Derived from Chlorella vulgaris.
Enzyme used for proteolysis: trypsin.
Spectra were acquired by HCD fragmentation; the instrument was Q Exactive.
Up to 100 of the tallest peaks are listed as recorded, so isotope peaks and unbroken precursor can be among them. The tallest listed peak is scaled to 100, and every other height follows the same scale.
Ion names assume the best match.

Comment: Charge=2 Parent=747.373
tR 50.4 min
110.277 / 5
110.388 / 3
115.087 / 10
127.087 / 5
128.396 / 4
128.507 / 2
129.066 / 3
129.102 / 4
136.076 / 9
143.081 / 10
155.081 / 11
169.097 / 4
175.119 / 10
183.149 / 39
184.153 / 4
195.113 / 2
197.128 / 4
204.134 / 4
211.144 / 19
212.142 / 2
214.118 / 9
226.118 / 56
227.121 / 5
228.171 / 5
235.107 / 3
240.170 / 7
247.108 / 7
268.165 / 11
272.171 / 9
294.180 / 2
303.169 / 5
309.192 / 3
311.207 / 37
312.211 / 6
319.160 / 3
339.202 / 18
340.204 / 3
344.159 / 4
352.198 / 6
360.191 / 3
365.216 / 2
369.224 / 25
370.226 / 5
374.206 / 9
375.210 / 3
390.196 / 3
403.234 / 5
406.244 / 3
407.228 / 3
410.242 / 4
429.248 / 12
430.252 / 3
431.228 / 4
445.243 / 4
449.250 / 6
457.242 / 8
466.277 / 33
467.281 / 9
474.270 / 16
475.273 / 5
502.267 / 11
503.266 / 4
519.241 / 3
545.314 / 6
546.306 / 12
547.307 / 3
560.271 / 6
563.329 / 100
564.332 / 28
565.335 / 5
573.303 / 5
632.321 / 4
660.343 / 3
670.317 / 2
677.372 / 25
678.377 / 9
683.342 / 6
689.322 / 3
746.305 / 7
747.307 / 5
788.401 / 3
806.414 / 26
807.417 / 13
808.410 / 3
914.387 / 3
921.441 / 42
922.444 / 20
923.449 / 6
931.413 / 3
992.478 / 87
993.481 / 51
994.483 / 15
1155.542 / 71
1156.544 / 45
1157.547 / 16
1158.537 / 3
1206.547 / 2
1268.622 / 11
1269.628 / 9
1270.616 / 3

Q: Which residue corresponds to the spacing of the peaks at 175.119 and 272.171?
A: The spacing of 97.052 matches proline (P), whose residue mass is 97.053.

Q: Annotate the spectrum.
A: 127.087 internal GP-CO, 129.066 b2, 136.076 imm Y, 155.081 internal GP, 175.119 y1, 183.149 internal PL-CO, 184.153 internal PL-CO+i, 195.113 internal PP, 211.144 internal PL, 226.118 b3, 227.121 b3+i, 235.107 internal YA, 268.165 internal GPL, 272.171 y2, 311.207 a4, 312.211 a4+i, 339.202 b4, 340.204 b4+i, 352.198 y3-NH3, 369.224 y3, 370.226 y3+i, 374.206 internal PLY, 375.210 internal PLY+i, 431.228 internal GPLY, 445.243 internal PLYA, 449.250 y4-NH3, 466.277 y4, 467.281 y4+i, 474.270 a5, 475.273 a5+i, 502.267 b5, 503.266 b5+i, 546.306 y5-NH3, 547.307 y5-NH3+i, 560.271 internal PLYAD, 563.329 y5, 564.332 y5+i, 565.335 y5+2i, 573.303 b6, 660.343 y6-NH3, 670.317 b7-H2O, 677.372 y6, 678.377 y6+i, 683.342 y12²⁺, 788.401 y7-H2O, 806.414 y7, 807.417 y7+i, 914.387 b9-NH3, 921.441 y8, 922.444 y8+i, 923.449 y8+2i, 931.413 b9, 992.478 y9, 993.481 y9+i, 994.483 y9+2i, 1155.542 y10, 1156.544 y10+i, 1157.547 y10+2i, 1268.622 y11, 1269.628 y11+i

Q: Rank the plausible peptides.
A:
1. AGPLYADENPPPPR (0.99)